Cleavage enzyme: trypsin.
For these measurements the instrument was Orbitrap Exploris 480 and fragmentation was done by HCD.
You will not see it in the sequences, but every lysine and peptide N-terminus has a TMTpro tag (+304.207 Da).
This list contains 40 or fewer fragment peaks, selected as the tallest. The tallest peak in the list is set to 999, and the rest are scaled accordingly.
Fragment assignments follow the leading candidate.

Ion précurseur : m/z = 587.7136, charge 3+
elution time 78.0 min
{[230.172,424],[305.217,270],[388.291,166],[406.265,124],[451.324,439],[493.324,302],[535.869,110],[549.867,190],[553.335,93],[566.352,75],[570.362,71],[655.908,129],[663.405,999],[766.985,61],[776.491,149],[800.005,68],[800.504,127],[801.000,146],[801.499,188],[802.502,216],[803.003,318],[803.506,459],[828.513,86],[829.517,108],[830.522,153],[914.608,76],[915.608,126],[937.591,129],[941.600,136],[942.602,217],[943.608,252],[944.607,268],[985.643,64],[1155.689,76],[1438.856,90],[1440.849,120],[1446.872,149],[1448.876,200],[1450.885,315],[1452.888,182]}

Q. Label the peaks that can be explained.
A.
y3	663.405
y1	451.324
b3++	493.324
tag ion	305.217
b4++	549.867
y4	776.491
b6++	655.908
b1	406.265
b2	553.335
y2	566.352
b3	985.643

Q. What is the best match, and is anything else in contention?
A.
#1 TFKIPDK [almost certain, 99%]

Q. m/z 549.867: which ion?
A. m/z 549.867 is due to b4++, that is, the first 4 residues (TFKI), charge 2+.

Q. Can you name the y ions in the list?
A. y1, y2, y3 and y4.